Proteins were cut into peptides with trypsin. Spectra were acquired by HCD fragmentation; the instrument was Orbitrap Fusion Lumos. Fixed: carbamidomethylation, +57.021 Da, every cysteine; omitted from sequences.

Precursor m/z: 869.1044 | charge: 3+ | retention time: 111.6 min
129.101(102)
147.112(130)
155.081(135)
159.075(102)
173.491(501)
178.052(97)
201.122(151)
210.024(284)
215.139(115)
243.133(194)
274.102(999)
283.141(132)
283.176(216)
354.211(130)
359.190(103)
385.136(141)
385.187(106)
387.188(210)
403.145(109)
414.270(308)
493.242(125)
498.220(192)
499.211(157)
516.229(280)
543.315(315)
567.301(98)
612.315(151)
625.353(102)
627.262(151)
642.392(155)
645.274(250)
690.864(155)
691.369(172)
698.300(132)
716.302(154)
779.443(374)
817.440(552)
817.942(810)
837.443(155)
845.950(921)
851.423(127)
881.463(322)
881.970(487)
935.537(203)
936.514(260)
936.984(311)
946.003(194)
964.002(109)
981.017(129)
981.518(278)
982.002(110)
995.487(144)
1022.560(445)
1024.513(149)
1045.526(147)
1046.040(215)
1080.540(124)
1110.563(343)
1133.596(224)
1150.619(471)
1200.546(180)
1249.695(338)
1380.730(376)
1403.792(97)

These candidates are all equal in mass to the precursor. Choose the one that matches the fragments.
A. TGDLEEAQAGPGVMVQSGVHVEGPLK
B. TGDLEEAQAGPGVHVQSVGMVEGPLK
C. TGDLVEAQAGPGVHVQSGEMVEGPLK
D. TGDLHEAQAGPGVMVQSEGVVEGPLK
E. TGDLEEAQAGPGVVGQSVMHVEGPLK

The peptide is TGDLEEAQAGPGVMVQSGVHVEGPLK (A). Matching b and y ions: 23 for A, 17 for B, 7 for C, 7 for D and 18 for E.

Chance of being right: 99%
Fragment ions: 129.101 [y1-H2O] | 147.112 [y1] | 155.081 [internal GP] | 159.075 [b2] | 215.139 [internal LE-CO] | 243.133 [internal LE] | 274.102 [b3] | 283.141 [internal AGPG] | 359.190 [a4] | 385.187 [internal PGVM] | 387.188 [b4] | 414.270 [y4] | 498.220 [b5-H2O] | 516.229 [b5] | 543.315 [y5] | 567.301 [y11-NH3++] | 612.315 [internal PGVMVQ] | 625.353 [y12++] | 627.262 [b6-H2O] | 642.392 [y6] | 645.274 [b6] | 690.864 [y13++] | 691.369 [y13++ isotope] | 698.300 [b7-H2O] | 716.302 [b7] | 779.443 [y7] | 817.440 [y16++] | 817.942 [y16++ isotope] | 837.443 [y17-NH3++] | 845.950 [y17++] | 881.463 [y18++] | 881.970 [y18++ isotope] | 935.537 [y9] | 936.984 [y19-NH3++] | 981.017 [y20++] | 981.518 [y20++ isotope] | 1022.560 [y10] | 1045.526 [y21++] | 1133.596 [y11-NH3] | 1150.619 [y11] | 1249.695 [y12] | 1380.730 [y13]